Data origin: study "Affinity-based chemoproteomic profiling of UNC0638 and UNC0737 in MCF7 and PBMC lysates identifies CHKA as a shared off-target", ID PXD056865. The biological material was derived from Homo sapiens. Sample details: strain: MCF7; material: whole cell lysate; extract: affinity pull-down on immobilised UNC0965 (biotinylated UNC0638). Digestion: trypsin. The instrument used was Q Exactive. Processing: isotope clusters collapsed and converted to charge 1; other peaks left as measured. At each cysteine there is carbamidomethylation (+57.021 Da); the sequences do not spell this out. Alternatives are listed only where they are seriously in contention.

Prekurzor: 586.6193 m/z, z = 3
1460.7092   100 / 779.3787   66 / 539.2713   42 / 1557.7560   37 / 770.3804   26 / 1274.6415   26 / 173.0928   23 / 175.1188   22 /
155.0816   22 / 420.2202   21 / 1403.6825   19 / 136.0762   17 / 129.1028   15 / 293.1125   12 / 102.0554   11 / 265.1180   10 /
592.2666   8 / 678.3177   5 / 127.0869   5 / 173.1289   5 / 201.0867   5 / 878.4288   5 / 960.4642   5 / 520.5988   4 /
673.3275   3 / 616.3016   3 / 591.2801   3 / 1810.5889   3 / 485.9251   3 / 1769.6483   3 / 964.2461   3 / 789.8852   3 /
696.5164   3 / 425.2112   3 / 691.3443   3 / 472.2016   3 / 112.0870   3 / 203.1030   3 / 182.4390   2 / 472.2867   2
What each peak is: {"175.1188": "y1", "420.2202": "y4", "592.2666": "y6", "960.4642": "y10", "1274.6415": "y13", "1403.6825": "y14", "1460.7092": "y15", "1557.7560": "y16", "779.3787": "y16++", "201.0867": "b2", "673.3275": "y7-H2O", "770.3804": "y16-H2O++", "173.0928": "a2", "127.0869": "internal PG-CO", "155.0816": "internal PG", "102.0554": "immonium E", "112.0870": "immonium R-NH3"}
Top candidate: AEPGEGTRPATVGDSSAR, high, 99%
Modifications: none | Chemical formula: C70H116N24O29 | Calculated mass: 1756.8340 Da | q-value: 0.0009 | Neutral mass: 1756.836 Da